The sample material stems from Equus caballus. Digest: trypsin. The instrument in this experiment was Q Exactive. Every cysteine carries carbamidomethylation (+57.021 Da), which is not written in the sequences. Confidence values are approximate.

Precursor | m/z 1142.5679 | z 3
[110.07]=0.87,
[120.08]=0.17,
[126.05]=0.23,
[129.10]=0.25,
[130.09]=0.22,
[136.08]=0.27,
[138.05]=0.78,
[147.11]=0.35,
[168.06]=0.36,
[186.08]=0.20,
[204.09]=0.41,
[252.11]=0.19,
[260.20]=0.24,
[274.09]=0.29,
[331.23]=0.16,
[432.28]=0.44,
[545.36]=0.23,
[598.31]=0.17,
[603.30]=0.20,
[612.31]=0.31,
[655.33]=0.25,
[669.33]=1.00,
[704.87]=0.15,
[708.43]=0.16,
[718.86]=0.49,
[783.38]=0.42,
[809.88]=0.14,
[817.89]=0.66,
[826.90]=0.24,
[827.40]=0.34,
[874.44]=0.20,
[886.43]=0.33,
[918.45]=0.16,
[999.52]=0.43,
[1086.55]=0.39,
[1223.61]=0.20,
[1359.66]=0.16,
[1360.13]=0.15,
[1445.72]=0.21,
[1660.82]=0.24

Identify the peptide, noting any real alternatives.
SVRNSVNELSHNVESISQSSSSNFQYITALK (0.99)

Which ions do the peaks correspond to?
Imm-H 110.07
Imm-F 120.08
y1-H2O 129.10
y1-NH3 130.09
Imm-Y 136.08
y1 147.11
internal HN 252.11
y2 260.20
y3 331.23
y4 432.28
y5 545.36
b11-H2O++ 603.30
b11++ 612.31
b12++ 669.33
y6 708.43
b13++ 718.86
b14++ 783.38
b15-H2O++ 817.89
b15++ 826.90
b15++ isotope 827.40
b16-H2O++ 874.44
b8 886.43
b17-NH3++ 918.45
b9 999.52
b10 1086.55
b11 1223.61
y13 1445.72
y15 1660.82

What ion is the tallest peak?
m/z: 669.33 | Ion: b12++ | Description: the first 12 residues (SVRNSVNELSHN), charge 2+

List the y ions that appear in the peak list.
y1, y2, y3, y4, y5, y6, y13 and y15.

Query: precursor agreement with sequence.
Using the theoretical m/z of 1142.5692, one obtains an error of -1.2 ppm.

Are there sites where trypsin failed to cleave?
1 missed: after R3.